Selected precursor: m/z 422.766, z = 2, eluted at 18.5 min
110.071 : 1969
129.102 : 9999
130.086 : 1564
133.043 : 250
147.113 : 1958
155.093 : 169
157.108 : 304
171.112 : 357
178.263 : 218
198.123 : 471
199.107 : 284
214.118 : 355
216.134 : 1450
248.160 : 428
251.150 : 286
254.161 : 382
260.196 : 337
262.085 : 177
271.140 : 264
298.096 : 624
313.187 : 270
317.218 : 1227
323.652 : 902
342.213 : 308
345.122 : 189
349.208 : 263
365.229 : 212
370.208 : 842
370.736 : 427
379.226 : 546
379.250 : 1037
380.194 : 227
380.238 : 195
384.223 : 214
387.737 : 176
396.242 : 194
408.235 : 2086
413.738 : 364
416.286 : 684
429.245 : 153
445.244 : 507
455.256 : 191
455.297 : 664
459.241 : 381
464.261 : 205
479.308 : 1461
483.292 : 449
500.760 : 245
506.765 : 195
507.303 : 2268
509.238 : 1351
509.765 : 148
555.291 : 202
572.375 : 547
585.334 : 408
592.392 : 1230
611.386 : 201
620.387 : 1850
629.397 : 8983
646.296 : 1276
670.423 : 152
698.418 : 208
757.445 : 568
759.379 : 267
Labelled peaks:
147.113 y1
260.196 y2
317.218 y3
416.286 y4
572.375 y6
629.397 y7
379.250 y8^2+
216.134 b2
429.245 b5
585.334 b7
698.418 b8
129.102 y1-18
130.086 y1-17
370.736 y8-17^2+
198.123 b2-18
199.107 b2-17
670.423 a8
214.118 int. GGV
313.187 int. GGVV
342.213 int. KGGV
Best candidate: SKGGVVGIK (firm, 99%)
PTMs: none
Chemical formula: C37H69N11O11
Theoretical neutral mass: 843.5178 Da
Backbone bonds with an ion: 7 of 8
Observed mass: 843.517 Da
Another precursor seems to contribute: RPPGVLHC(+57.02)TTK (3+), giving y2 248.160, b2 254.161, y3 349.208, b4 408.235, b5 507.303, y4 509.238, b6 620.387, y5 646.296, b7 757.445, y6 759.379

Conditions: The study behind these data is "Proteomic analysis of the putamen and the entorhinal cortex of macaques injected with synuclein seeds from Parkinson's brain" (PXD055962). The sample: organism: Papio (baboon). Proteins were subjected to digestion with trypsin. Instrument = Orbitrap Fusion Lumos; fragmentation = HCD.